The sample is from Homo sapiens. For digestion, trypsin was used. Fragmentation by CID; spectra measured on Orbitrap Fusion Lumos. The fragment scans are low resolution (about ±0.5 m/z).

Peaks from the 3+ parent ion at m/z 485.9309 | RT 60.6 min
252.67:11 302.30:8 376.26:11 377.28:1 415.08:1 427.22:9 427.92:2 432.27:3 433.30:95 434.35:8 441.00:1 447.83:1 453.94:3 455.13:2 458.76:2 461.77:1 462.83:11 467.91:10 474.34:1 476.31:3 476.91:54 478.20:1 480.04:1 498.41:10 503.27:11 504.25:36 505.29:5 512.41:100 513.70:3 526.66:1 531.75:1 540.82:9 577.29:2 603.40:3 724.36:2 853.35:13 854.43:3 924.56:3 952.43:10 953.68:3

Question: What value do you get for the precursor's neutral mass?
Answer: It comes to 1454.771 Da, via (m/z − 1.00728) × 3.

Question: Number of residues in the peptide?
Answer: 11 residues.

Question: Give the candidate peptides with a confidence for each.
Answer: DAHLTWEVAGK(+229.16) 0.99

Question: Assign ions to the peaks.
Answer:
  376.26 y1
  433.30 y2
  504.25 y3
  252.67 y3 2+
  603.40 y4
  302.30 y4 2+
  724.36 b6
  853.35 b7
  427.22 b7 2+
  952.43 b8
  476.91 b8 2+
  512.41 b9 2+
  540.82 b10 2+
  467.91 b8-H2O 2+
  503.27 b9-H2O 2+
  377.28 y1 isotope
  434.35 y2 isotope
  505.29 y3 isotope
  854.43 b7 isotope

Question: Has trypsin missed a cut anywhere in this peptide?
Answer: None.

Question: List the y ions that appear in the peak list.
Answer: y1, y2, y3 and y4.